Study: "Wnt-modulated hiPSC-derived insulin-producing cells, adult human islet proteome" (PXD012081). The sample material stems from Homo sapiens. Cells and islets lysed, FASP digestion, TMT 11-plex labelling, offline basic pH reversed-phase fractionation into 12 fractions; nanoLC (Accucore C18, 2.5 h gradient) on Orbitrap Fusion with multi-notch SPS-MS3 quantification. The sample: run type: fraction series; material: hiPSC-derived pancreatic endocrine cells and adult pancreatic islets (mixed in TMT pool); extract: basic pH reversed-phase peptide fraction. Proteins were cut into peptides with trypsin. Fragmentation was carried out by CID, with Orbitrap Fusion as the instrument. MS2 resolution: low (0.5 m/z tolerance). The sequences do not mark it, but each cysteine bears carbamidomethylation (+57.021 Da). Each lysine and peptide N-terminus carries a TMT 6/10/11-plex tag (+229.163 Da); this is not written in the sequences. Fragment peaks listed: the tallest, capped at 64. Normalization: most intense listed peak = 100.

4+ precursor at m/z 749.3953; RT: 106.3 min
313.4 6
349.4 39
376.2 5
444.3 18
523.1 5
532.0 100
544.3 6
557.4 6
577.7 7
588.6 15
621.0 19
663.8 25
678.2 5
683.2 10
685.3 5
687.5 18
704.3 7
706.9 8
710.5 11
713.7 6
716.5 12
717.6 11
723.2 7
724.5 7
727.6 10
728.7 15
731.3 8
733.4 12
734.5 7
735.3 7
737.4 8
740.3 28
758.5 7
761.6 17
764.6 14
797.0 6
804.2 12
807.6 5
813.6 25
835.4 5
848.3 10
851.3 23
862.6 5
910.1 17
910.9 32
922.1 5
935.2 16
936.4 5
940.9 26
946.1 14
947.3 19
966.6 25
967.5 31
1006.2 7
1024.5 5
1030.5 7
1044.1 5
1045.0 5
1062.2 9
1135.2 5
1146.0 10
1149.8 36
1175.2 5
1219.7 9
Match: RPVDSYDIPKTEEASSGFLPGDR (99%)
PTMs: only the fixed ones
Error: +0.7 ppm
Explained intensity: 61%
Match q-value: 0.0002
Source protein: LIM domain only protein 7 (LMO7, Q8WWI1)
Observed mass: 2993.552 Da
Residues the ladder does not order: R1-D4, S5-Y6, P9-K10, T11-E12, S16-G17, P20-D22
Peak assignments:
313.4 6 none
349.4 39 b4^2
376.2 5 none
444.3 18 y4
523.1 5 none
532.0 100 b7^2
544.3 6 none
557.4 6 y5
577.7 7 none
588.6 15 b8^2
621.0 19 b12^3
663.8 25 b13^3
678.2 5 none
683.2 10 y13^2
685.3 5 none
687.5 18 b14^3 or y6-NH3
704.3 7 y6
706.9 8 none
710.5 11 none
713.7 6 none
716.5 12 b15^3
717.6 11 none
723.2 7 none
724.5 7 none
727.6 10 none
728.7 15 none
731.3 8 none
733.4 12 none
734.5 7 none
735.3 7 none
737.4 8 none
740.3 28 none
758.5 7 none
761.6 17 none
764.6 14 b17^3
797.0 6 none
804.2 12 none
807.6 5 none
813.6 25 b18^3
835.4 5 none
848.3 10 y8
851.3 23 b19^3
862.6 5 none
910.1 17 none
910.9 32 y15^2
922.1 5 none
935.2 16 y9
936.4 5 y9 13C
940.9 26 b22^3
946.1 14 none
947.3 19 b6
966.6 25 none
967.5 31 y16^2
1006.2 7 none
1024.5 5 y17^2
1030.5 7 b14^2
1044.1 5 none
1045.0 5 none
1062.2 9 none
1135.2 5 none
1146.0 10 b17^2
1149.8 36 y19^2
1175.2 5 none
1219.7 9 b18^2